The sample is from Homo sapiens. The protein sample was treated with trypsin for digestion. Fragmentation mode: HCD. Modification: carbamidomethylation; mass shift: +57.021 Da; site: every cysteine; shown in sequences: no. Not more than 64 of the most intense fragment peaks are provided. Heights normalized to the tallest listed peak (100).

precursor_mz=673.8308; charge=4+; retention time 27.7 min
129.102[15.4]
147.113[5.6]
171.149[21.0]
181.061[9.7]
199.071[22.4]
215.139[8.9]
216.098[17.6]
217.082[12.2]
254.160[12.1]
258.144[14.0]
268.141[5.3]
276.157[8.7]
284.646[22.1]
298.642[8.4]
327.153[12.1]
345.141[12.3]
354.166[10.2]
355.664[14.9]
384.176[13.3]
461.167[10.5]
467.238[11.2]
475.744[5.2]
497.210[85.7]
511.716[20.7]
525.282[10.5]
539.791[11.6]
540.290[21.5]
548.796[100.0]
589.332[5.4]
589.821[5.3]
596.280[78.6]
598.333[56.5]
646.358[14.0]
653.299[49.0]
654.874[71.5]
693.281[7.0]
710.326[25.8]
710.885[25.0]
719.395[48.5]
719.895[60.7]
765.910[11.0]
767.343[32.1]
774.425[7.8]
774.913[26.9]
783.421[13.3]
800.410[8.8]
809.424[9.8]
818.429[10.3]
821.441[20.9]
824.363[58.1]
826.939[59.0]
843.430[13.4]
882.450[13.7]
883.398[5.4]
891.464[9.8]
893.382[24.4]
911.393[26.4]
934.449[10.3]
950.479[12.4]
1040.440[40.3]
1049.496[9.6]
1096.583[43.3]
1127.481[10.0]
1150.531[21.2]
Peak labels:
y10(2+) 548.796
b4 497.210
b5 596.280
y12(2+) 654.874
y13(2+) M+1 719.895
y15(2+) 826.939
b9 824.363
y11(2+) 598.333
b6 653.299
y13(2+) 719.395
y10 1096.583
b11 1040.440
b8 767.343
y14-NH3(2+) 774.913
b10 911.393
b7 710.326
y13-NH3(2+) 710.885
b10-H2O 893.382
int SE-H2O 199.071
b11-H2O(2+) 511.716
int SQ 216.098
y1-H2O 129.102
b7(2+) 355.664
y2-H2O 258.144
y12-NH3(2+) 646.358
y16-H2O(2+) 882.450
y8 843.430
y14(2+) 783.421
b8(2+) 384.176
int ESQ 345.141
int SE 217.082
int PR 254.160
b6(2+) 327.153
y10-H2O(2+) 539.791
y15-NH3(2+) 818.429
b12 1127.481
y16(2+) 891.464
y2 276.157
b5(2+) 298.642
y14-H2O(2+) 774.425
y1 147.113
y11-H2O(2+) 589.332
a10 883.398
b2 268.141
y11-NH3(2+) 589.821
Candidate sequences: {"(pyro)-QRNDVGGGGSESQELVPRPGGNNKEK": "99%"}
PTMs: cyclisation to pyroglutamate on the N-terminus | Chemical formula: C109H178N38O42 | Error: -0.7 ppm | Taxon: Homo sapiens | Observed mass: 2691.294 Da | Order not shown by the fragments: Q1-R2, N3-D4, P17-R18, P19-K24